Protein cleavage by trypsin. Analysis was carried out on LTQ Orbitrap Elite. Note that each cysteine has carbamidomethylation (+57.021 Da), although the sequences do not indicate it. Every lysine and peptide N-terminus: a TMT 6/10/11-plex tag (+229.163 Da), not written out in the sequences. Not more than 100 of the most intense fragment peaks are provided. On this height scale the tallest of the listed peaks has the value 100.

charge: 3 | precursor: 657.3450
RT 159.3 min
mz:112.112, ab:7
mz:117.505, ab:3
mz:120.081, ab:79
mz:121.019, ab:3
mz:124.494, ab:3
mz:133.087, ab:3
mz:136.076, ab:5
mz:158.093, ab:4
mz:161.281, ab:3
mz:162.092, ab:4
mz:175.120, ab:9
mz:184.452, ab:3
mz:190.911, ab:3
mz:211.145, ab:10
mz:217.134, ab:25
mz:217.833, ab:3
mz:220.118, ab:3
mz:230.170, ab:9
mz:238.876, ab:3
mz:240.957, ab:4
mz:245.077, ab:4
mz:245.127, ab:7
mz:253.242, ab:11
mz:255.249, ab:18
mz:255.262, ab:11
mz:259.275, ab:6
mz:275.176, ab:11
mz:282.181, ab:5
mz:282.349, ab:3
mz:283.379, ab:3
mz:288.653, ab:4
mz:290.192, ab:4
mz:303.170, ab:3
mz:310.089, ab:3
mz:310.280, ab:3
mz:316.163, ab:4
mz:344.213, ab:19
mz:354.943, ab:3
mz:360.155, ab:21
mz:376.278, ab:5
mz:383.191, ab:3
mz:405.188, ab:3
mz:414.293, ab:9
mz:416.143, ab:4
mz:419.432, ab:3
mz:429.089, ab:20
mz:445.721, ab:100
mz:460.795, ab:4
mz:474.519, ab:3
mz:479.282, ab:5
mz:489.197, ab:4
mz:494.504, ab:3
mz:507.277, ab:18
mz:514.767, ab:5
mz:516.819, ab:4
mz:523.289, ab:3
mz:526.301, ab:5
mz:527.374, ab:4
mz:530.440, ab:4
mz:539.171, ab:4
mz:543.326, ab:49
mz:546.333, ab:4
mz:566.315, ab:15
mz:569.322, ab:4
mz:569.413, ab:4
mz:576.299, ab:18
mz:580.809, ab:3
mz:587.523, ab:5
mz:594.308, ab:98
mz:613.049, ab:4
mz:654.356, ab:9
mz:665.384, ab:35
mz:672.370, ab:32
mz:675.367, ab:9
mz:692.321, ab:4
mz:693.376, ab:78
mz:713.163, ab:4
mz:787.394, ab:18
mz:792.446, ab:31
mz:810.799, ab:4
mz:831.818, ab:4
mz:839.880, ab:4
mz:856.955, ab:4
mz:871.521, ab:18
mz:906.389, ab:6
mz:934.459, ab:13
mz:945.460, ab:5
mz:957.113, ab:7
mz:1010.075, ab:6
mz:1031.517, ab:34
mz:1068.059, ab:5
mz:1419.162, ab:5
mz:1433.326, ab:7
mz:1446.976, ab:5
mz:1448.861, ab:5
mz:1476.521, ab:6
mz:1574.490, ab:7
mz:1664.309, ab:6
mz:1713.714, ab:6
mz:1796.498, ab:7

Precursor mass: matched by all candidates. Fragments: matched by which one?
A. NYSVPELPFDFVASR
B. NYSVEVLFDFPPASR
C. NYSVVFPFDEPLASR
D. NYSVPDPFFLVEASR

C, namely NYSVVFPFDEPLASR. Matches (b and y ions) = 5 for A, 5 for B, 11 for C and 5 for D.

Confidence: secure
Fragment ions: 120.08 is immonium F; 136.08 is immonium Y; 158.09 is y1-NH3; 175.12 is y1; 211.15 is PL internal; 230.17 is tag ion; 245.08 is DE internal; 245.13 is y2-NH3; 282.18 is PLA internal; 316.16 is y3-NH3; 344.21 is b1; 360.16 is PFD internal; 479.28 is a2; 489.20 is PFDE internal; 507.28 is b2; 526.30 is y5-NH3; 543.33 is y5; 566.32 is a3; 576.30 is b3-H2O; 594.31 is b3; 654.36 is y6-H2O; 665.38 is a4; 672.37 is y6; 675.37 is b4-H2O; 693.38 is b4; 787.39 is y7; 792.45 is b5; 934.46 is y8; 1031.52 is y9